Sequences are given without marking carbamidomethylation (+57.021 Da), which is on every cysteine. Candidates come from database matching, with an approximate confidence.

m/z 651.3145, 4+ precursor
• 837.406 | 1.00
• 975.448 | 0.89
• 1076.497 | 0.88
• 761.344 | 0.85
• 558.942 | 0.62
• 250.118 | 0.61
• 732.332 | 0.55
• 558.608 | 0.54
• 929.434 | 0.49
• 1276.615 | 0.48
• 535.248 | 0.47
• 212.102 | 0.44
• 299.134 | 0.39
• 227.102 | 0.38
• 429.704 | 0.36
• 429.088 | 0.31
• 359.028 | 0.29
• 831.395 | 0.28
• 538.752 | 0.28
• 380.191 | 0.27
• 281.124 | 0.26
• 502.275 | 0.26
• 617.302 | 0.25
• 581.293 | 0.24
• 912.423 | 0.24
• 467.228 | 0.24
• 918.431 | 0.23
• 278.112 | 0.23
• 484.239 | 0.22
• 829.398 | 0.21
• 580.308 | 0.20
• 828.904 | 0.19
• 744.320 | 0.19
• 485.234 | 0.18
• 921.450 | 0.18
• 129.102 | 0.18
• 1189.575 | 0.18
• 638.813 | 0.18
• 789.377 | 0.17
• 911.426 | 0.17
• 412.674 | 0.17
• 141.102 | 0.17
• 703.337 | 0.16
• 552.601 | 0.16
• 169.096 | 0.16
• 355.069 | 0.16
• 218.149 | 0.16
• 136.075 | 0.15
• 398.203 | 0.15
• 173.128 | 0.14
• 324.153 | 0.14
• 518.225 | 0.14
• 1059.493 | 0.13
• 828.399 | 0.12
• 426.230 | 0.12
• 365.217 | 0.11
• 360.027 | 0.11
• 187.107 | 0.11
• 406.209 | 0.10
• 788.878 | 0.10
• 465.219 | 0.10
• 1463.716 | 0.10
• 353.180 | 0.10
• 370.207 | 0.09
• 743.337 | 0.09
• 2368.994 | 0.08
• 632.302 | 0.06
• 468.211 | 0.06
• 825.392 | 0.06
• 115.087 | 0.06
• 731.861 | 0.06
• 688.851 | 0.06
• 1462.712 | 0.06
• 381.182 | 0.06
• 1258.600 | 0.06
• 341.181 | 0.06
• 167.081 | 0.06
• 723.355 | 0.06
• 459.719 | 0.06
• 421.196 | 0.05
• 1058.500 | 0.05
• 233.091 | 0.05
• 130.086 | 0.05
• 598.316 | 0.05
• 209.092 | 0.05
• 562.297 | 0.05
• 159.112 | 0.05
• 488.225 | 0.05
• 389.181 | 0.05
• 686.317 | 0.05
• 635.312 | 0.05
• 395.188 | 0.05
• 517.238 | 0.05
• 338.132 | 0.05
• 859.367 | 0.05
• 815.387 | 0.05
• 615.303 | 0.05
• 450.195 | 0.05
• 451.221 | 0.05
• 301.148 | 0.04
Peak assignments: 218.149 [y2] | 365.217 [y3] | 502.275 [y4] | 617.302 [y5] | 732.332 [y6] | 831.395 [y7] | 918.431 [y8] | 459.719 [y8^2] | 975.448 [y9] | 488.225 [y9^2] | 1076.497 [y10] | 538.752 [y10^2] | 1189.575 [y11] | 1276.615 [y12] | 638.813 [y12^2] | 1462.712 [y14] | 731.861 [y14^2] | 788.878 [y15^2] | 837.406 [y16^2] | 558.608 [y16^3] | 921.450 [y18^2] | 278.112 [b2] | 406.209 [b3] | 535.248 [b4] | 632.302 [b5] | 761.344 [b6] | 429.704 [b7^2] | 929.434 [b8] | 465.219 [b8^2] | 129.102 [y1-18] | 130.086 [y1-17] | 1258.600 [y12-18] | 723.355 [y14-17^2] | 828.399 [y16-18^2] | 828.904 [y16-17^2] | 389.181 [b3-17] | 517.238 [b4-18] | 518.225 [b4-17] | 743.337 [b6-18] | 744.320 [b6-17] | 911.426 [b8-18] | 250.118 [a2] | 141.102 [int. PA-28] | 159.112 [int. SV-28] | 169.096 [int. PA] | 187.107 [int. SV] | 209.092 [int. EP-18] | 212.102 [int. PN] | 227.102 [int. EP] | 281.124 [int. PNS-18] | 299.134 [int. PNS] | 301.148 [int. NSV] | 324.153 [int. PEP] | 380.191 [int. PAPN] | 395.188 [int. PEPA] | 398.203 [int. PNSV] | 484.239 [int. KEPE] | 485.234 [int. PNSVS] | 598.316 [int. PNSVSI] | 136.075 [imm. Y] | 558.942 [y16^3 13C] | 789.377 [y15^2 13C] | 829.398 [y16-17^2 13C] | 1463.716 [y14 13C]
Best candidate: NYKEPEPAPNSVSITGSVDDHFAK [0.99]
PTMs: none
Molecular formula: C114H172N30O40
Theoretical neutral mass: 2601.2347 Da
Precursor error: -2.2 ppm
Explained intensity: 80%
Backbone bonds with an ion: 20 of 23
Taxon: Homo sapiens
Neutral mass: 2601.229 Da

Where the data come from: Organism(s): Homo sapiens. Digestion enzyme: trypsin. The fragmentation method was HCD.